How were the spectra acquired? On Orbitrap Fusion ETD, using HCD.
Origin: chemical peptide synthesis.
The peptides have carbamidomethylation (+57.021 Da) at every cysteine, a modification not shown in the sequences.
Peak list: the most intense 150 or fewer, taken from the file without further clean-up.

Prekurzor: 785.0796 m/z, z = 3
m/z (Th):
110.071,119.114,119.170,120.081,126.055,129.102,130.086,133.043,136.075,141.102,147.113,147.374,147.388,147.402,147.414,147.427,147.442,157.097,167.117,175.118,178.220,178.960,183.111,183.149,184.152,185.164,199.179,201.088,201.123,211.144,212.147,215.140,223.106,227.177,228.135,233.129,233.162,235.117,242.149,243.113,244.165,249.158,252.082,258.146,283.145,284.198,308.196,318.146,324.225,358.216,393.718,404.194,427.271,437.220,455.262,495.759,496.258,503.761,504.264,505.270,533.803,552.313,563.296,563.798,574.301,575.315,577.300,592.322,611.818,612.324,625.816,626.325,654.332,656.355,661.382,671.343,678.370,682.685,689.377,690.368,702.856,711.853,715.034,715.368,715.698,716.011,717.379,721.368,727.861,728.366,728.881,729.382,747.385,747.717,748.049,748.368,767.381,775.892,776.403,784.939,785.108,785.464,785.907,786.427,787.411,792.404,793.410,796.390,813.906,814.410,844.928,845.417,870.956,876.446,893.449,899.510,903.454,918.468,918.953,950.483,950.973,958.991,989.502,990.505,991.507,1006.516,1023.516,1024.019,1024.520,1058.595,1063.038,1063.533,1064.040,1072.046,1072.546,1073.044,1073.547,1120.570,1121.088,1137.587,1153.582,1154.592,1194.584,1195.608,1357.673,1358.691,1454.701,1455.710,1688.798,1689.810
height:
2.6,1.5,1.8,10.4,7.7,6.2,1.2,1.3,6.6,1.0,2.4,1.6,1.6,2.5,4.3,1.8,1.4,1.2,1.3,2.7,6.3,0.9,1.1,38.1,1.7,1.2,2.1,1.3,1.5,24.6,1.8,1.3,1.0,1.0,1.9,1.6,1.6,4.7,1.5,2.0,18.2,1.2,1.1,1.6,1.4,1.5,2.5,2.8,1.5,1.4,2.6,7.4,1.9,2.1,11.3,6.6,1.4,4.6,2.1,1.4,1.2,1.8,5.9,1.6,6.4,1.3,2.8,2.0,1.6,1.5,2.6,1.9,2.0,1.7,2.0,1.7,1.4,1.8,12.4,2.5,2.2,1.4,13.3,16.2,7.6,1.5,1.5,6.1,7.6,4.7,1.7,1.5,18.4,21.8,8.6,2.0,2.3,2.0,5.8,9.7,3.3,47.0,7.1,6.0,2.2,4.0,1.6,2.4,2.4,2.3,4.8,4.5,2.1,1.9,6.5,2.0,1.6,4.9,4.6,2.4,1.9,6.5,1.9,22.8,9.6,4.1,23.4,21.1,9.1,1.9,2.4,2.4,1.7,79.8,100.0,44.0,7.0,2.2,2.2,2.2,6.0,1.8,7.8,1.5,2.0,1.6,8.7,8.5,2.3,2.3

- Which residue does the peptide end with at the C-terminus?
  K = lysine.

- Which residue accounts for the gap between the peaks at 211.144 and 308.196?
  The spacing of 97.052 matches proline (P), whose residue mass is 97.053.

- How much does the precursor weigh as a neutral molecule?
  2352.217 Da, where the mass equals 3 times (m/z − 1.00728).

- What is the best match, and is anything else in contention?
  {"LPPPLFPHPYGFPTAFGLCPK": 0.99}

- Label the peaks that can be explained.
  147.113 y1+
244.165 y2+
404.194 y3+
574.301 y5+
721.368 y6+
792.404 y7+
893.449 y8+
990.505 y9+
495.759 y9++
1137.587 y10+
1194.584 y11+
1357.673 y12+
1454.701 y13+
727.861 y13++
796.390 y14++
1688.798 y15+
844.928 y15++
1023.516 y18++
682.685 y18+++
1072.046 y19++
715.034 y19+++
1120.570 y20++
747.385 y20+++
211.144 b2+
308.196 b3+
899.510 b8+
129.102 y1-H2O+
130.086 y1-NH3+
1063.038 y19-H2O++
183.149 a2+
235.117 internal-PH
318.146 internal-PYG
358.216 internal-PLF
455.262 internal-PPLF
552.313 internal-PPPLF
592.322 internal-PLFPH
689.377 internal-PPLFPH
110.071 H immonium
120.081 F immonium
133.043 C(cam) immonium
136.075 Y immonium
184.152 a2+ isotope
212.147 b2+ isotope
496.258 y9++ isotope
715.368 y19+++ isotope
715.698 y19+++ 2nd isotope
728.366 y13++ isotope
747.717 y20+++ isotope
748.049 y20+++ 2nd isotope
793.410 y7+ isotope
845.417 y15++ isotope
991.507 y9+ isotope
1024.019 y18++ isotope
1024.520 y18++ 2nd isotope
1063.533 y19-H2O++ isotope
1064.040 y19-H2O++ 2nd isotope
1072.546 y19++ isotope
1073.044 y19++ 2nd isotope
1073.547 y19++ 3rd isotope
1121.088 y20++ isotope
1358.691 y12+ isotope
1455.710 y13+ isotope
1689.810 y15+ isotope